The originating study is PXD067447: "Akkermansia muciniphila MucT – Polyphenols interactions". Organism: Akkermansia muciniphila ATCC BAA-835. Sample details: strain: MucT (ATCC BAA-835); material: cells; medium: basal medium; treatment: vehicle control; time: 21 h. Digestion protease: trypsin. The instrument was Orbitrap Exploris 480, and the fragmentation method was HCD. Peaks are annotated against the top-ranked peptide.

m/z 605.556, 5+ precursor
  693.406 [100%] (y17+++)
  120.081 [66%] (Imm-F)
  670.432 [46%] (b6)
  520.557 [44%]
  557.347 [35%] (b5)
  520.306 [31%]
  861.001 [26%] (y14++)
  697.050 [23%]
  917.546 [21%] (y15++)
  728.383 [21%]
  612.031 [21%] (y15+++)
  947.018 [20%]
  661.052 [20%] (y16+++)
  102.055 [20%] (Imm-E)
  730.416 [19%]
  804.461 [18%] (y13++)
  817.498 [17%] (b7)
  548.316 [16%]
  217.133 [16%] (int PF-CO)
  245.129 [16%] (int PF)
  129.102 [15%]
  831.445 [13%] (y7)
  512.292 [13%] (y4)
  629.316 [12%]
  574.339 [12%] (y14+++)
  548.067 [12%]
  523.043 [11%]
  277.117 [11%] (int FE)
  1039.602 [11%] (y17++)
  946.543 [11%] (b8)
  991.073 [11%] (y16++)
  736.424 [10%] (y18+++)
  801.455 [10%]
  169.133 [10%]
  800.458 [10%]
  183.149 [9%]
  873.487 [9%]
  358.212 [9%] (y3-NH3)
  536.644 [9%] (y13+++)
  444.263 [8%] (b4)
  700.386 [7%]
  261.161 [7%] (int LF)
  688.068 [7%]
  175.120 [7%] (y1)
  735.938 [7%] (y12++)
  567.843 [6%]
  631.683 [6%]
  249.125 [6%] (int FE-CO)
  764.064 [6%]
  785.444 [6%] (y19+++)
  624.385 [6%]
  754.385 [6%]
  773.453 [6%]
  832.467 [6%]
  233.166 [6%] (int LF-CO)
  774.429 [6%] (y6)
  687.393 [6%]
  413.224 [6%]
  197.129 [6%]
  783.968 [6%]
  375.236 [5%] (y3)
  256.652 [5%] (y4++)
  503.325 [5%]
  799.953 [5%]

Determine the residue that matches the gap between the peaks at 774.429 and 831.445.
With a residue mass of 57.021, glycine (G) matches the gap of 57.016.

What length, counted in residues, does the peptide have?
25 amino acid residues.

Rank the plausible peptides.
KMALILFEPFIIHRLKELGYVHTVR (0.99)

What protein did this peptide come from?
DNA-directed RNA polymerase subunit beta' (rpoC, B2UQY1), residues 375 to 399.

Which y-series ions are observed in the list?
y1, y3, y4, y6, y7, y12, y13, y14, y15, y16, y17, y18 and y19.